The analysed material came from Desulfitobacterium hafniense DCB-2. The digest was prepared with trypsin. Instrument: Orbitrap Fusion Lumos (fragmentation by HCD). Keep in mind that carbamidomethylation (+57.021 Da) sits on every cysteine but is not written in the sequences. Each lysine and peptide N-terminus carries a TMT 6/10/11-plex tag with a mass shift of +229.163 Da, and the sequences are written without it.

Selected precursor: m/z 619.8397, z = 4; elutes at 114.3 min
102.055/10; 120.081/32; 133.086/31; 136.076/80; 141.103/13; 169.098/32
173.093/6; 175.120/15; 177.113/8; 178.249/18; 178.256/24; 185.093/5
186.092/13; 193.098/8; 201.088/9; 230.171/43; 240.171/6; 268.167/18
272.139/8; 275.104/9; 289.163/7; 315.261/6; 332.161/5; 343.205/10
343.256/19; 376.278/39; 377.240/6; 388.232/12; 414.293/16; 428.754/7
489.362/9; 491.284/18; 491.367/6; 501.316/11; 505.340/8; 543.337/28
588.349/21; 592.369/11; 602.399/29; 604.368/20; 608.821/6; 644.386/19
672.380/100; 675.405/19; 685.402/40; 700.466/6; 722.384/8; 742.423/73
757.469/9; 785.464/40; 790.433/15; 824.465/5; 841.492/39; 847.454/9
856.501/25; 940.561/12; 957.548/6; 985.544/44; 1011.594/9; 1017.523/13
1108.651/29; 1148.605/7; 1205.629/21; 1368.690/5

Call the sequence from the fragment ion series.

In neutral form, the 4+ precursor at m/z 619.8397 has a mass of 2475.330 Da.

y ladder from the C-terminus, baseline water + proton = 19.018:
y1 175.120: +156.102 = R
y2 289.163: +114.043 = N
y3 388.232: +99.069 = V
y4 501.316: +113.084 = L/I
y5 588.349: +87.033 = S
y6 685.402: +97.053 = P
y7 742.423: +57.021 = G
y8 841.492: +99.069 = V
y9 940.561: +99.069 = V
y10 1011.594: +71.033 = A
y11 1108.651: +97.057 = P
What is left from the last y ion to MH+: 1367.69 = an unassigned stretch

From the N-terminus, the b series, with one proton (1.007) as its origin:
b1 343.256: +342.249 = L/I with the terminal +229.16
b2 414.293: +71.037 = A
b3 543.337: +129.044 = E
b4 672.380: +129.043 = E
b5 785.464: +113.084 = L/I
b6 856.501: +71.037 = A
b7 985.544: +129.043 = E
b8 1148.605: +163.061 = Y
b9 1205.629: +57.024 = G
b10 1368.690: +163.061 = Y

Answer: the peptide is IAEEIAEYGYPAVVGPSLVNR, with calculated mass 2475.321 Da. Caveat: nothing in these steps tells L from I.

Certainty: 99%
Fragment ions: b(4) (672.380) | imm. Y (136.076) | y(7) (742.423) | b(7) (985.544) | intact tag (230.171) | y(6) (685.402) | b(5) (785.464) | y(8) (841.492) | internal-PA (169.098) | y(11) (1108.651) | b(3) (543.337) | b(6) (856.501) | b(9) (1205.629) | y(5) (588.349) | a(4) (644.386) | b(1) (343.256) | internal-PAV (268.167) | b(2) (414.293) | y(1) (175.120) | internal-PA-CO (141.103) | y(3) (388.232) | y(9) (940.561) | y(4) (501.316) | imm. E (102.055) | y(6) 2+ (343.205) | internal-AE (201.088) | y(10) (1011.594) | a(5) (757.469) | y(2)-NH3 (272.139) | y(2) (289.163) | b(8) (1148.605) | a(1) (315.261) | a(7) (957.548) | internal-AE-CO (173.093) | internal-PS (185.093) | b(10) (1368.690) | internal-YPA (332.161) | y(8)-NH3 (824.465)